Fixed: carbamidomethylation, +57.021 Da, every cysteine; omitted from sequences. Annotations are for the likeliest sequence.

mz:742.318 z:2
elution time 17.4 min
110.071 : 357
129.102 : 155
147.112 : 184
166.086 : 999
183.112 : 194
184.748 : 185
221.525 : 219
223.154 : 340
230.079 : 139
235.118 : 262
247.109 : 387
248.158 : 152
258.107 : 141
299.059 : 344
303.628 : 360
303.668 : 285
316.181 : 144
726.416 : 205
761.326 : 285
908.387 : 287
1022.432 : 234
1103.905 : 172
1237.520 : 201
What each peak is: {"y1 +K": 147.112, "y2 +T": 248.158, "y6": 761.326, "y7 +F": 908.387, "y8 +N": 1022.432, "y10 +SQ": 1237.520, "b2 +VM[Oxidation]": 247.109, "y1-18": 129.102, "b2-64": 183.112, "H immonium": 110.071}
Best candidate: VM[Oxidation]SQNFTN[Deamidated]CHTK
Chance of being right: 90%
Explained intensity: 39%
Source protein: Ras GTPase-activating protein-binding protein 1 (G3BP1, Q13283)
Position in protein: 65-76
Organism: Homo sapiens

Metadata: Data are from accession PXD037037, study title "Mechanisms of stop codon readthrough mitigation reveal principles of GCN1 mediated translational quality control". The study covers Caenorhabditis elegans and Homo sapiens. The digest was prepared with trypsin. Instrument: Q Exactive HF; fragmentation: HCD.